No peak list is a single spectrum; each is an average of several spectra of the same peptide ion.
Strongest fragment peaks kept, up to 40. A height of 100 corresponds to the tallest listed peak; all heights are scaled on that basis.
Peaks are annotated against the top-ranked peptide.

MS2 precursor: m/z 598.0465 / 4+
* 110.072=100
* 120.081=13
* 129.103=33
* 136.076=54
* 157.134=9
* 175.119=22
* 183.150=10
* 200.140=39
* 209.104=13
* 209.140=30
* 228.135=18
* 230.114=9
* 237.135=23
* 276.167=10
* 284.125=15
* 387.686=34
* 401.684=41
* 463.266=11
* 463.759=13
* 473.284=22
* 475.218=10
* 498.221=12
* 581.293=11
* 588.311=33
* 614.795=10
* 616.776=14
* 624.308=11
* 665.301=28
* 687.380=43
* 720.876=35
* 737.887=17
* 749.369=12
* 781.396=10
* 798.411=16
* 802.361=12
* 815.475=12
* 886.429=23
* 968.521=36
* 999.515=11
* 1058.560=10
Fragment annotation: y1 175.119, y4 473.284, y5 588.311, y6 687.380, y7 815.475, y9 1058.560, y13++ 720.876, b2 237.135, b7 665.301, b8 802.361, b8++ 401.684, b9++ 475.218, b12++ 616.776, y8-H2O++ 463.266, y8-NH3++ 463.759, a2 209.140, internal QV-CO 200.140, internal QV 228.135, internal PAD 284.125, internal PADVD 498.221, imm H 110.072, imm F 120.081
Best hit: HVEANGGHFPADVDQKVDQVAR, 99%
Modified residues: none; Elemental formula: C102H157N33O34; Calculated monoisotopic mass: 2388.1571 Da; Cleavages seen: 11 of 21

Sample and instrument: The biological source of the sample is Escherichia coli. Fragmentation was carried out by HCD.